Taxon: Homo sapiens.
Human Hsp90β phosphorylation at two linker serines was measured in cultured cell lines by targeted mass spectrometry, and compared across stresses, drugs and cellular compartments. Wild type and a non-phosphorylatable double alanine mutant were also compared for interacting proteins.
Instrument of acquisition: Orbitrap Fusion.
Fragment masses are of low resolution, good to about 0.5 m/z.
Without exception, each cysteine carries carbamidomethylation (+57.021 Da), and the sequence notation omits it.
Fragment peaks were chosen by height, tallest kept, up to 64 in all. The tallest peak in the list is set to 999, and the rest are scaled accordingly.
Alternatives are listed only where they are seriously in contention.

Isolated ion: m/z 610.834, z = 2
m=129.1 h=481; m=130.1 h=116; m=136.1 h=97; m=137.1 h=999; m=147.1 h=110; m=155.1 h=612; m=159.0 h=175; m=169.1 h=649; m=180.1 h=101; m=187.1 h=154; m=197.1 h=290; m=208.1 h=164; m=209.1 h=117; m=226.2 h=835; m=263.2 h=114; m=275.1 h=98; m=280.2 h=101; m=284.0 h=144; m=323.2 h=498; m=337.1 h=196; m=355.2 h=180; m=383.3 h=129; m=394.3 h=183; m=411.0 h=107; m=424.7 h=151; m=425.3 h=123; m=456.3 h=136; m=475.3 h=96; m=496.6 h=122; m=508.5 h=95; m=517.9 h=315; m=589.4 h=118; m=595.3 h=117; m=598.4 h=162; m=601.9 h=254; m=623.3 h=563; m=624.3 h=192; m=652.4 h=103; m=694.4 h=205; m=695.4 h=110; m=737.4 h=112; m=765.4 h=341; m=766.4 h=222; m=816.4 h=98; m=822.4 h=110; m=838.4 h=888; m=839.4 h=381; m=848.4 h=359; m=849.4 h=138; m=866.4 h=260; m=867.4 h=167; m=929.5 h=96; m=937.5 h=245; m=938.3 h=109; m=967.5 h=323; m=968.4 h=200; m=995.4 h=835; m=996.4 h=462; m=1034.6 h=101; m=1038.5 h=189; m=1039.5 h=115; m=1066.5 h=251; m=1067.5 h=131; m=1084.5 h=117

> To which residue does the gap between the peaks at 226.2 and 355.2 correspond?
Measured gap 129.0 versus residue mass 129.0: a match to glutamate (E).

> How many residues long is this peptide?
Peptide length = 11 residues.

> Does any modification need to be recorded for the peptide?
Reportable modification: yes; a heavy SILAC label on R2 and a heavy SILAC label on K11.

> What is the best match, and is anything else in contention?
1. IR[Label:13C(6)15N(4)]DIDAATEAK[Label:13C(6)15N(2)]	near certain, 99%

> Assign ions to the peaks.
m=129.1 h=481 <?>; m=130.1 h=116 <?>; m=136.1 h=97 <?>; m=137.1 h=999 <y1-H2O+>; m=147.1 h=110 <?>; m=155.1 h=612 <y1+>; m=159.0 h=175 <?>; m=169.1 h=649 <?>; m=180.1 h=101 <?>; m=187.1 h=154 <?>; m=197.1 h=290 <?>; m=208.1 h=164 <y2-H2O+>; m=209.1 h=117 <?>; m=226.2 h=835 <y2+>; m=263.2 h=114 <b2-NH3+>; m=275.1 h=98 <?>; m=280.2 h=101 <b2+>; m=284.0 h=144 <?>; m=323.2 h=498 <?>; m=337.1 h=196 <y3-H2O+>; m=355.2 h=180 <y3+>; m=383.3 h=129 <?>; m=394.3 h=183 <?>; m=411.0 h=107 <?>; m=424.7 h=151 <?>; m=425.3 h=123 <?>; m=456.3 h=136 <y4+>; m=475.3 h=96 <?>; m=496.6 h=122 <?>; m=508.5 h=95 <?>; m=517.9 h=315 <?>; m=589.4 h=118 <?>; m=595.3 h=117 <a5+>; m=598.4 h=162 <y6+>; m=601.9 h=254 <p-H2O++>; m=623.3 h=563 <b5+>; m=624.3 h=192 <b5+ M+1>; m=652.4 h=103 <?>; m=694.4 h=205 <b6+>; m=695.4 h=110 <b6+ M+1>; m=737.4 h=112 <a7+>; m=765.4 h=341 <b7+>; m=766.4 h=222 <?>; m=816.4 h=98 <?>; m=822.4 h=110 <?>; m=838.4 h=888 <?>; m=839.4 h=381 <?>; m=848.4 h=359 <b8-H2O+>; m=849.4 h=138 <?>; m=866.4 h=260 <b8+>; m=867.4 h=167 <b8+ M+1>; m=929.5 h=96 <?>; m=937.5 h=245 <?>; m=938.3 h=109 <?>; m=967.5 h=323 <?>; m=968.4 h=200 <?>; m=995.4 h=835 <b9+>; m=996.4 h=462 <b9+ M+1>; m=1034.6 h=101 <?>; m=1038.5 h=189 <a10+>; m=1039.5 h=115 <?>; m=1066.5 h=251 <b10+>; m=1067.5 h=131 <b10+ M+1>; m=1084.5 h=117 <?>

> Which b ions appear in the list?
b2, b5, b6, b7, b8, b9 and b10.